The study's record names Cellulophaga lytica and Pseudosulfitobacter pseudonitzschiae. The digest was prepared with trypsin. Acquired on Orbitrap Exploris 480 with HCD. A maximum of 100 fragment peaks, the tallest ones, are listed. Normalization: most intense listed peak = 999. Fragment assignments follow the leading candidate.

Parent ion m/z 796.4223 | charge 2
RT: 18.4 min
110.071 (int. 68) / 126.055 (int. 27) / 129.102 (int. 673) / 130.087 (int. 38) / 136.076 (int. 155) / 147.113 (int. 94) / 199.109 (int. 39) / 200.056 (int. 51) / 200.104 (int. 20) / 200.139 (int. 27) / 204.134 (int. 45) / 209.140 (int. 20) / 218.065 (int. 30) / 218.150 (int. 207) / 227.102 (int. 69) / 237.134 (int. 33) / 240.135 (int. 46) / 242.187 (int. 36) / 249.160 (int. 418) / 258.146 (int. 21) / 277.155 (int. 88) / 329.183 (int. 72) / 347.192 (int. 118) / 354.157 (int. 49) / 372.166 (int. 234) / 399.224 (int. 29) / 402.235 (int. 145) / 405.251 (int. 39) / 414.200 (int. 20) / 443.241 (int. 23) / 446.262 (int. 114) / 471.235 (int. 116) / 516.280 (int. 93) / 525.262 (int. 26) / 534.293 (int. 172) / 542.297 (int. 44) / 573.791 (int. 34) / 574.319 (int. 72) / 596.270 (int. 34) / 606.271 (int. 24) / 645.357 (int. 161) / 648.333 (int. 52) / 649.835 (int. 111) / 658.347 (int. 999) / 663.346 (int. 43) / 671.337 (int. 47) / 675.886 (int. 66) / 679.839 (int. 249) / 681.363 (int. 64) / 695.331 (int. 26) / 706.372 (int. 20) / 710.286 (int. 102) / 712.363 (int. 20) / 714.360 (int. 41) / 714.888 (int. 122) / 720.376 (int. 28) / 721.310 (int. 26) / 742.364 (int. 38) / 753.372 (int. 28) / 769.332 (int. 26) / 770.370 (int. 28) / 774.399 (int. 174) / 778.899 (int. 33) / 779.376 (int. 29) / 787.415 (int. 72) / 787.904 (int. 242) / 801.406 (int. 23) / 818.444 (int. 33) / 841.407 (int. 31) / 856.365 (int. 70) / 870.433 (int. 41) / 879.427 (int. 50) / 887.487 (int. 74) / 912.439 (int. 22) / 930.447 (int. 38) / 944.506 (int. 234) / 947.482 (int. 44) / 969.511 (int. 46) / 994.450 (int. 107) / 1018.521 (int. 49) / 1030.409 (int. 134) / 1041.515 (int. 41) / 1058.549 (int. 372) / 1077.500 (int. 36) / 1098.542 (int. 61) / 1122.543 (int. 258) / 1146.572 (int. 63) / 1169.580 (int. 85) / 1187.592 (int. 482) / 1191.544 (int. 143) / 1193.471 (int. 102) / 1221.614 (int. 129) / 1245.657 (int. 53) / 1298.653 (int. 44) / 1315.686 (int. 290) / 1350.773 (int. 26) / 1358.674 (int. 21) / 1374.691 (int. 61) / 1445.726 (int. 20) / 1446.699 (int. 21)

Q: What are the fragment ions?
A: 147.113 y1 +K; 218.150 y2 +A; 347.192 y3 +E; 446.262 y4 +V; 574.319 y5 +Q; 645.357 y6 +A; 774.399 y7 +E; 887.487 y8 +L; 944.506 y9 +G; 1058.549 y10 +N; 1187.592 y11 +E; 1315.686 y12 +K; 658.347 y12^2; 714.888 y13^2 +I; 277.155 b2 +YI; 405.251 b3 +K; 534.293 b4 +E; 648.333 b5 +N; 818.444 b7 +GL; 947.482 b8 +E; 1018.521 b9 +A; 1146.572 b10 +Q; 573.791 b10^2; 1245.657 b11 +V; 1374.691 b12 +E; 1445.726 b13 +A; 129.102 y1-H2O; 130.087 y1-NH3; 200.139 y2-H2O; 329.183 y3-H2O; 1041.515 y10-NH3; 1169.580 y11-H2O; 1298.653 y12-NH3; 649.835 y12-NH3^2; 706.372 y13-NH3^2; 516.280 b4-H2O; 714.360 b13-H2O^2; 249.160 a2; 787.415 parent-H2O^2; 787.904 parent-NH3^2; 200.104 internal-AQ; 240.135 internal-KE-H2O; 242.187 internal-IK; 258.146 internal-KE; 414.200 internal-ENGL; 136.076 Y immonium

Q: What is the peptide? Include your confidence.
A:
  YIKENGLEAQVEAK (confidence 0.99)
Likely interfering peptide: SFHVKDSEFNPTGK, charge 2, m/z 796.89; its peaks: 204.134 y2; 372.166 b3; 402.235 y4; 471.235 b4; 663.346 y6; 879.427 y8; 994.450 y9; 1077.500 b9; 1122.543 y10; 1191.544 b10; 1221.614 y11; 1358.674 y12